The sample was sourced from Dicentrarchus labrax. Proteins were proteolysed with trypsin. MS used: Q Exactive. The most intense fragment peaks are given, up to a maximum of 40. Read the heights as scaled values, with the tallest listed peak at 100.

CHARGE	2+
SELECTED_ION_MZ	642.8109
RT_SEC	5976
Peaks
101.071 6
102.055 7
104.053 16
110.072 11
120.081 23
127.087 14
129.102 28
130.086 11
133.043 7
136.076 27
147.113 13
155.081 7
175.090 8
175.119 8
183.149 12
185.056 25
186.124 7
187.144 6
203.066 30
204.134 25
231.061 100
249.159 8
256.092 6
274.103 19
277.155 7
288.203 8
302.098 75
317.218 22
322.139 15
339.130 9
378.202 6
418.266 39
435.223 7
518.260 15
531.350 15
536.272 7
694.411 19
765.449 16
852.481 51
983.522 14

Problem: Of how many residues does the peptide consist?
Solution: Residues: 12.

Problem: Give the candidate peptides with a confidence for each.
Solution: DDAMSAYITLGK, 99%

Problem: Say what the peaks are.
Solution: 231.06: b2; 302.10: b3; 852.48: y8; 418.27: y4; 203.07: a2; 129.10: y1-H2O; 136.08: imm(Y); 204.13: y2; 317.22: y3; 694.41: y6; 274.10: a3; 104.05: imm(M); 765.45: y7; 322.14: int. SAY; 531.35: y5; 983.52: y9; 147.11: y1; 130.09: y1-NH3; 249.16: int. YI-CO; 186.12: y2-H2O; 277.16: int. YI; 435.22: int. SAYI; 378.20: int. YIT